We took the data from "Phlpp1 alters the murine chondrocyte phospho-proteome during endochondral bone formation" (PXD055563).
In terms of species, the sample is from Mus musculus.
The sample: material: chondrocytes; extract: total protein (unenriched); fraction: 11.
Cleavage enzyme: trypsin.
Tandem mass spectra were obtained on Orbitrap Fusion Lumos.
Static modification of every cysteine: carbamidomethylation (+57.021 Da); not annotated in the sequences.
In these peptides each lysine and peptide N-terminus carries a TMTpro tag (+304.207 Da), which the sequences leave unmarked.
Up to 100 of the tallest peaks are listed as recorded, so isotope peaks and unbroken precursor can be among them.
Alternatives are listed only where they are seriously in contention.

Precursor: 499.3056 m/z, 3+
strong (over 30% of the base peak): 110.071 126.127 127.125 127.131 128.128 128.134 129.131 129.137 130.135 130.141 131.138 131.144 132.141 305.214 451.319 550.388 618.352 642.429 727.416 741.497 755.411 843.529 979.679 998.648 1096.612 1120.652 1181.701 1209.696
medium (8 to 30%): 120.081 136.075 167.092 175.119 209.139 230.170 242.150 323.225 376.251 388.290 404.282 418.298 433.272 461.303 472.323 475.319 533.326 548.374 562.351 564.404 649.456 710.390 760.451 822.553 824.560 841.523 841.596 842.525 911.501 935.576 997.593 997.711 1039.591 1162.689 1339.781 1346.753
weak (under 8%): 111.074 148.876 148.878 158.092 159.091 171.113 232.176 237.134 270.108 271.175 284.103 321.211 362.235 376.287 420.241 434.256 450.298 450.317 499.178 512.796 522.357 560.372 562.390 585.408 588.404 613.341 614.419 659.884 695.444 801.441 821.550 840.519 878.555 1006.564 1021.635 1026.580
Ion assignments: 110.071 is immonium H; 129.131 is reporter; 642.429 is y6; 127.125 is reporter; 130.135 is reporter; 130.141 is reporter; 128.128 is reporter; 127.131 is reporter; 126.127 is reporter; 618.352 is b4; 727.416 is a5; 131.138 is reporter; 132.141 is reporter; 129.137 is reporter; 131.144 is reporter; 128.134 is reporter; 741.497 is y7; 305.214 is intact tag; 755.411 is b5; 1120.652 is y11; 175.119 is y1; 911.501 is b7; 376.251 is b1; 935.576 is y9; 433.272 is b2; 472.323 is y4; 242.150 is internal-GLA; 585.408 is y5; 878.555 is y8; 271.175 is y2-NH3; 1006.564 is b8-H2O; 512.796 is b8++; 111.074 is immonium H iso1; 158.092 is y1-NH3
Candidates:
1. AGQGHVGLALLR: 0.99
PTMs: only the fixed ones
Molecular formula: C60[13C]7H115N19[15N]2O17
Calculated mass: 1494.8955 Da
Precursor mass error: -0.4 ppm
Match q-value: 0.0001
Source protein: Iron-sulfur cluster assembly factor IBA57, mitochondrial (Iba57, Q8CAK1)
Residues: 314-325
Measured neutral mass: 1494.895 Da